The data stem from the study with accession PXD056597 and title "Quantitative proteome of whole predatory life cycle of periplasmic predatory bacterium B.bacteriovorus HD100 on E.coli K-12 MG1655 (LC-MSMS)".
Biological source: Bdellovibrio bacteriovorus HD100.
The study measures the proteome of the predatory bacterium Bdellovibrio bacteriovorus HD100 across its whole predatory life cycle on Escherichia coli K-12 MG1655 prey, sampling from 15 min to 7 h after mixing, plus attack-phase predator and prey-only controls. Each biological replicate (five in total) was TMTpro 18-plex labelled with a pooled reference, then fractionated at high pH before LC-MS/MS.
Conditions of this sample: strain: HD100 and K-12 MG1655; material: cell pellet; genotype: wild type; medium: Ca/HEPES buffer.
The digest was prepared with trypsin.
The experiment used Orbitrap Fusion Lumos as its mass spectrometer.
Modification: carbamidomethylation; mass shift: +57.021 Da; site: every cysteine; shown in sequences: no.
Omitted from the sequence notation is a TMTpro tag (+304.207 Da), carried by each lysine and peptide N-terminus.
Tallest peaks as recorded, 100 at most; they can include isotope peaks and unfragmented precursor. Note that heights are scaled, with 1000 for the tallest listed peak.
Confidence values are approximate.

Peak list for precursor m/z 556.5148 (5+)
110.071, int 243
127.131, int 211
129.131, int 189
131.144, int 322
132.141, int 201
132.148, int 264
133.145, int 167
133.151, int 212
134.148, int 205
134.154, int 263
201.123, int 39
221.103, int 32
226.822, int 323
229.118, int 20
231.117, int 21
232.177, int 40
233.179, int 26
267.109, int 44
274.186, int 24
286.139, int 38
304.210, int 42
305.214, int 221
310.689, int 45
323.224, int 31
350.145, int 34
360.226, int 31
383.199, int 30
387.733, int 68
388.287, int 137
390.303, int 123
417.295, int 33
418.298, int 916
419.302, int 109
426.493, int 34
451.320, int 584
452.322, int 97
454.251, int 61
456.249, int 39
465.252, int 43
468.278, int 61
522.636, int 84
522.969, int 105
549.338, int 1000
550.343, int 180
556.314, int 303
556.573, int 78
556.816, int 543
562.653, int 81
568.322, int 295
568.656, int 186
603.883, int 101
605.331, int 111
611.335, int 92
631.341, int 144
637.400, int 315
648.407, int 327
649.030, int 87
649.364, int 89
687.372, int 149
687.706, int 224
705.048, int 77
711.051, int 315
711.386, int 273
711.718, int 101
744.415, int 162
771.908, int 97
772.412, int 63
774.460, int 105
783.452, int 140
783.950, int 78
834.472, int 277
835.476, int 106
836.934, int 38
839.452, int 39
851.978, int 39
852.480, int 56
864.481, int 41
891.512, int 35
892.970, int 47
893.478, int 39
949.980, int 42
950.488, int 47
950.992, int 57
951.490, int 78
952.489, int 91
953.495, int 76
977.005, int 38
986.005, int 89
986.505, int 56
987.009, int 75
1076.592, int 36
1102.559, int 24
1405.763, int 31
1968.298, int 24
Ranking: {"LMVADLEHTEEKHWK": 0.99}
Molecular formula: C107[13C]21H203N25[15N]6O34S | Matched intensity: 72% | Bonds covered: 12 of 14 | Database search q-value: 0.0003 | Protein match: PtrB protein (ptrB, Q6MII2) | Stretches of unproven order: T9-E11
Identified fragments: 451.320 y1 | 637.400 y2 | 774.460 y3 | 387.733 y3²⁺ | 603.883 y4²⁺ | 783.452 y7²⁺ | 522.636 y7³⁺ | 851.978 y8²⁺ | 568.322 y8³⁺ | 611.335 y9³⁺ | 649.030 y10³⁺ | 687.372 y11³⁺ | 711.051 y12³⁺ | 418.298 b1 | 549.338 b2 | 648.407 b3 | 834.472 b5 | 1076.592 b7 | 310.689 y2-NH3²⁺ | 390.303 a1 | 201.123 int. DL-CO | 229.118 int. DL | 231.117 int. MV | 267.109 int. EH | 286.139 int. VAD | 110.071 immonium H | 305.214 cleaved tag | 127.131 reporter | 129.131 reporter | 131.144 reporter | 132.141 reporter | 132.148 reporter | 133.145 reporter | 133.151 reporter | 134.148 reporter | 134.154 reporter | 419.302 b1 13C | 452.322 y1 13C | 522.969 y7³⁺ 13C | 550.343 b2 13C | 568.656 y8³⁺ 13C | 649.364 y10³⁺ 13C | 687.706 y11³⁺ 13C | 711.386 y12³⁺ 13C | 711.718 y12³⁺ 13C2 | 783.950 y7²⁺ 13C | 835.476 b5 13C | 852.480 y8²⁺ 13C